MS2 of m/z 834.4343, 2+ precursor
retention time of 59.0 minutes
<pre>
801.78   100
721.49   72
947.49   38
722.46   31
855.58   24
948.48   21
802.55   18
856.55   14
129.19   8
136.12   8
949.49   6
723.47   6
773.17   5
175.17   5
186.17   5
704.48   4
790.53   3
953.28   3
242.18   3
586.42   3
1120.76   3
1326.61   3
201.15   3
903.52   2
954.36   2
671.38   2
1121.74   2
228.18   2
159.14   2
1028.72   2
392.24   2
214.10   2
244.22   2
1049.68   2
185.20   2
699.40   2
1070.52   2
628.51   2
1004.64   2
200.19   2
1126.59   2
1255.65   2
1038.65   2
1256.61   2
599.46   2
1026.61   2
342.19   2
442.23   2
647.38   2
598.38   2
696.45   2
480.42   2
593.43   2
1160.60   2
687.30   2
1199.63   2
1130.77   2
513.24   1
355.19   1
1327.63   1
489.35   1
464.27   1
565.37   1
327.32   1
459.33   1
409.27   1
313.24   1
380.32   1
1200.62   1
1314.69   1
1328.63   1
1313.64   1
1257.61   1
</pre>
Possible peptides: {"VTNRDIIC[Dioxidation]QIAYAR": "high"}
Molecular formula: C70H118N22O23S | Error: +4.8 ppm | Matched intensity: 41% | From protein: Large ribosomal subunit protein uL18 (Rpl5, P47962) | Position in protein: 55-68 | Species: Mus musculus
Peak annotations:
mz,ion
175.17,y1+
409.27,y3+
593.43,y5+
721.49,y6+
201.15,b2+
586.42,b5+
699.40,b6+
947.49,b8+
228.18,y2-H2O+
392.24,y3-NH3+
704.48,y6-NH3+
671.38,a6+
136.12,immonium Y
722.46,y6+ M+1
948.48,b8+ M+1

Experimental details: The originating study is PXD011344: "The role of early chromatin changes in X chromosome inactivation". Taxonomy: Mus musculus. Conditions of this sample: strain: TX1072 female embryonic stem cell line or derived clone; material: embryonic stem cell nuclear extract; extract: anti-FLAG immunoprecipitation, on-bead digest. Digestion: trypsin. Note that the data were acquired on Orbitrap Fusion with HCD fragmentation. Fragment masses are of low resolution, good to about 0.5 m/z.